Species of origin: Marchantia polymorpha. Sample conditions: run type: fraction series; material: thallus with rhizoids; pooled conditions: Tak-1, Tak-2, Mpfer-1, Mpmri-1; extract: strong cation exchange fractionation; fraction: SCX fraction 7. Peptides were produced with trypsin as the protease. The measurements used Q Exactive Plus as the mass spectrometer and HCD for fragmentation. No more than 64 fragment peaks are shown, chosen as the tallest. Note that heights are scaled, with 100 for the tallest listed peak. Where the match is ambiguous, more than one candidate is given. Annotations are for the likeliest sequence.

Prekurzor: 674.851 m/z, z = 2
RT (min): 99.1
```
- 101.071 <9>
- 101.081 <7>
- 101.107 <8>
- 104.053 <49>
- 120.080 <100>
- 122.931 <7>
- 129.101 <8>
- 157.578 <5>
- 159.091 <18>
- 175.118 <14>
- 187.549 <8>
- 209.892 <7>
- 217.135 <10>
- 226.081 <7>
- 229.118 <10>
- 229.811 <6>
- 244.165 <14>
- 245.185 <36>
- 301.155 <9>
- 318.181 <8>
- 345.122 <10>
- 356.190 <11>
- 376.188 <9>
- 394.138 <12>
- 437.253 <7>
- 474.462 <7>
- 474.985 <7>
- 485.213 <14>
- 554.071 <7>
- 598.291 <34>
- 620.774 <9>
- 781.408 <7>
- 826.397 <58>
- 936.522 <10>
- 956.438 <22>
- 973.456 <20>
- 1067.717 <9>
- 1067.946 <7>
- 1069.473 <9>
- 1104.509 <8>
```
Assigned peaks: y2 +II 245.185 | b4 485.213 | b5 +L 598.291 | b7 +ID 826.397 | b8 +F 973.456 | b9 +M 1104.509 | b2-17 226.081 | b8-17 956.438 | internal ID 229.118 | internal QNL 356.190 | internal DFM 394.138 | immonium Q 101.071 | immonium M 104.053 | immonium F 120.080
First choice: NQQNLIDFMII (99%)
PTMs: none
Formula: C60H97N15O18S
Share of listed intensity explained: 63%
Organism: Marchantia polymorpha
Precursor neutral mass: 1347.687 Da
Order not fixed by the main ion series: N1-N4, I6-D7